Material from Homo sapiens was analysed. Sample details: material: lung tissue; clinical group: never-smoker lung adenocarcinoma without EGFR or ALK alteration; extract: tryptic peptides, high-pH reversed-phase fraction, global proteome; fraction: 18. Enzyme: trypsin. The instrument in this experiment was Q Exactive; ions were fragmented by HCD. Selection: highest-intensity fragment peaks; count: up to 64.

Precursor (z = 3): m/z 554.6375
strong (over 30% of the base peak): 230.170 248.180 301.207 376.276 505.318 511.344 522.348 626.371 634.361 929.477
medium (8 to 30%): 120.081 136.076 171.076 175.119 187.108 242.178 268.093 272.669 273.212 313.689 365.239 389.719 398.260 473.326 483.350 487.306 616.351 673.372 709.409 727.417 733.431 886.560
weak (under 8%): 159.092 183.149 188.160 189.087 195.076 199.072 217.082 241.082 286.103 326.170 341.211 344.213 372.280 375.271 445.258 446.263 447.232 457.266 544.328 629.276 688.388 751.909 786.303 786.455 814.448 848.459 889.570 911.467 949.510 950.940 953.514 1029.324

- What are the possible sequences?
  {"[TMT6plex]-APIDTSDVEEK[TMT6plex]": "very high, 99%"}

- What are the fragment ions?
  internal-TS-18 171.076
internal-TS 189.087
internal-DT-18 199.072
internal-DT 217.082
whole tag 230.170
a1 273.212
b1 301.207
internal-PID 326.170
y1 376.276
b2 398.260
a3 483.350
y2-18 487.306
y2 505.318
b3 511.344
y3-18 616.351
b4 626.371
internal-PIDTSD 629.276
y3 634.361
b5-18 709.409
b5 727.417
y4 733.431
a6 786.455
b6 814.448
y5 848.459
b7-18 911.467
b7 929.477

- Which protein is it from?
  Exosome complex component RRP45 (EXOSC9, Q06265), residues 301 to 311.